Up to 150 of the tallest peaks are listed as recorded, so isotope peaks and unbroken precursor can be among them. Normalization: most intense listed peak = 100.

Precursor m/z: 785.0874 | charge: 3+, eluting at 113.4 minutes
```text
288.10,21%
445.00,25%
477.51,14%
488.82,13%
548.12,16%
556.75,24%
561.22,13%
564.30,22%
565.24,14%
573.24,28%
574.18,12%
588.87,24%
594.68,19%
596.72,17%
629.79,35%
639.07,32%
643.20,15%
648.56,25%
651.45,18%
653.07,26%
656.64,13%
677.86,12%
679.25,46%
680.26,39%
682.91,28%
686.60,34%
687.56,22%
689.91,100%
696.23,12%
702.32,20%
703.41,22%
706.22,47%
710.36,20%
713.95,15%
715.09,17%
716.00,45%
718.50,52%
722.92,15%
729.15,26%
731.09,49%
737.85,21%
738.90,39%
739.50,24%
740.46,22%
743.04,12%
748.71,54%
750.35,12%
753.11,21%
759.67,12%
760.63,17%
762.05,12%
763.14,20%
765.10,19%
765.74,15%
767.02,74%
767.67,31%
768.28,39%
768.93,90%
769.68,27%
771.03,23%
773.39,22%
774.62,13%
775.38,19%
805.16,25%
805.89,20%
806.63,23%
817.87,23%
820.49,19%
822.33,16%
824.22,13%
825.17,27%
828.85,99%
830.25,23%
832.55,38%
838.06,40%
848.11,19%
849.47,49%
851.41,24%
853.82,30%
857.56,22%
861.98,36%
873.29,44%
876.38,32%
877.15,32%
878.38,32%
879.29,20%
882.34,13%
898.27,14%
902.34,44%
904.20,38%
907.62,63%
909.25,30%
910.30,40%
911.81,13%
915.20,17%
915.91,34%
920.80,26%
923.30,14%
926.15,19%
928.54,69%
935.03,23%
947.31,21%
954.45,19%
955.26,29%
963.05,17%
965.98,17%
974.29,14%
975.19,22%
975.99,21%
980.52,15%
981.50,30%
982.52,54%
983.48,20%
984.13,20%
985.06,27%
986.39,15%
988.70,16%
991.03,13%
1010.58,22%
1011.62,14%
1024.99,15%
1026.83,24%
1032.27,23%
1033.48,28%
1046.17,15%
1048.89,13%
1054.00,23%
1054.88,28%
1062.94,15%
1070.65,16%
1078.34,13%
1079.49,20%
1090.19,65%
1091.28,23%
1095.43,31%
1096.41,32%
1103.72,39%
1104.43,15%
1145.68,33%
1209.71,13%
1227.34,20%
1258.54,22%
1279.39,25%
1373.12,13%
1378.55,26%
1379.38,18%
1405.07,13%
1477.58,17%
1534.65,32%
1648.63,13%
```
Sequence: TQTGNTTTINIIICTVDYLLR, 0.99
Mods: none; Formula: C102H173N27O34S; Calculated mass: 2352.2359 Da; Order not shown by the fragments: T1-T6, T7-I9, N10-I11, T15-V16, Y18-L19
Fragment matches: 288.10: y_2 | 564.30: y_4 | 679.25: y_5 | 982.52: y_8 | 1095.43: y_9 | 718.50: y_12++ | 876.38: y_15++ | 1145.68: b_11 | 573.24: b_11++ | 1258.54: b_12 | 629.79: b_12++ | 686.60: b_13++ | 737.85: b_14++ | 838.06: b_16++ | 1033.48: b_19++ | 1090.19: b_20++

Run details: The protein sample was treated with trypsin for digestion. Tandem mass spectra were obtained by CID. Fragment masses are of low resolution, good to about 0.5 m/z.